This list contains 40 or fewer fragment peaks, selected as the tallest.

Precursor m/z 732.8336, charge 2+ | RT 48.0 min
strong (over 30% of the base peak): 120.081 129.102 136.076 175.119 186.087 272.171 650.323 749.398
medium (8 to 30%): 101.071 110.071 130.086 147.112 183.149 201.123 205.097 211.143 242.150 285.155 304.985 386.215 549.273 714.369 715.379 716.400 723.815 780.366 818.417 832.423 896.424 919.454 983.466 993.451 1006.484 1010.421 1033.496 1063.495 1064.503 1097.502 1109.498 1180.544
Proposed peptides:
  FGYNSM[+15.9949]VTYNPR, probability 99%
Modifications: oxidation on M6; Chemical formula: C65H93N17O20S; Mass error: +1.6 ppm; Precursor neutral mass: 1463.653 Da; Residues whose order the peaks leave open: F1-G2
Explained peaks:
mz,ion
120.081,imm. F
136.076,imm. Y
175.119,y(1)
201.123,internal-VT
205.097,b(2)
272.171,y(2)
386.215,y(3)
549.273,y(4)
650.323,y(5)
723.815,parent-18^2
749.398,y(6)
896.424,y(7)
983.466,y(8)
1097.502,y(9)

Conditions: Enzyme used for proteolysis: trypsin. Fragmentation was carried out by HCD, with Q Exactive HF-X as the instrument.